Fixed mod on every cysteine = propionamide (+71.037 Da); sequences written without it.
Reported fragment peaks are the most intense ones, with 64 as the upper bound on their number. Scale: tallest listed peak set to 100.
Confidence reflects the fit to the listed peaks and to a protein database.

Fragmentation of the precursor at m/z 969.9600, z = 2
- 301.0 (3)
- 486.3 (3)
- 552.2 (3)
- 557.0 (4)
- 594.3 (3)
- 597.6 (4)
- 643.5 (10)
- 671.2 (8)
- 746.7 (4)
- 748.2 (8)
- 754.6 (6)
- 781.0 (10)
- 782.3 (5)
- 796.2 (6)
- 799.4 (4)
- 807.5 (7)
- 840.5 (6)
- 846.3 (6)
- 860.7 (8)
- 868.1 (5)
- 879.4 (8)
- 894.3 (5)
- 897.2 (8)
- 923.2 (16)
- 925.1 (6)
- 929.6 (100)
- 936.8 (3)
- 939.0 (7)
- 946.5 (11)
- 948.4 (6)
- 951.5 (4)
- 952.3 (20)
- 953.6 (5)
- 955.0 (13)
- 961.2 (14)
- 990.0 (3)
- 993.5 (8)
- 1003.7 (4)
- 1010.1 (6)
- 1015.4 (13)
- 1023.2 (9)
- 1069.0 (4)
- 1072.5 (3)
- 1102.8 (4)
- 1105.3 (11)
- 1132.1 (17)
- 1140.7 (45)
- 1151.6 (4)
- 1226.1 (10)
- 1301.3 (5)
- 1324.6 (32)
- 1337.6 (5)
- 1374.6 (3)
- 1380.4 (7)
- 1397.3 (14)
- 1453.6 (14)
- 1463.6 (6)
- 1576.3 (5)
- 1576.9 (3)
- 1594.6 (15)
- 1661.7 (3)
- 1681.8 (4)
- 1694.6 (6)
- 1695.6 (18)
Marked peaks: 807.5 y7; 993.5 y9 +GE; 1140.7 y10 +F; 1324.6 y12 +AL; 1453.6 y13 +E; 1681.8 y15 +DL; 486.3 b4; 799.4 b7 +EAL; 946.5 b8 +F; 1594.6 b14; 1695.6 b15 +T; 782.3 b7-NH3; 1463.6 b13-H2O; 961.2 prec-H2O^2+
Possible identities:
1. QEDLEALFGEGYELTPK 0.99
PTMs: none
Molecular formula: C87H131N19O31
Calculated monoisotopic mass: 1937.9258 Da
Error: -10.5 ppm
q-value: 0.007
Observed mass: 1937.905 Da
Specificity: one end was not made by the enzyme
Residues the ladder does not order: Q1-E2, D3-L4, A6-L7, G9-E10, G11-L14, P16-K17

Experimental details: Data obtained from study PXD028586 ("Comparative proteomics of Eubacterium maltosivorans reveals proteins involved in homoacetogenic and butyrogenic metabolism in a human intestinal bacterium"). The sample analysed here came from Eubacterium maltosivorans. Cells harvested at late exponential phase; in-stage-tip preparation with DTT reduction, acrylamide alkylation, on-tip trypsin digestion on C18 membranes; nanoLC-MS/MS on an LTQ-Orbitrap XL. Sample details: material: cells; time: late exponential phase. The sample was digested using trypsin. Fragmentation was done with CID. MS2 resolution: low (0.5 m/z tolerance).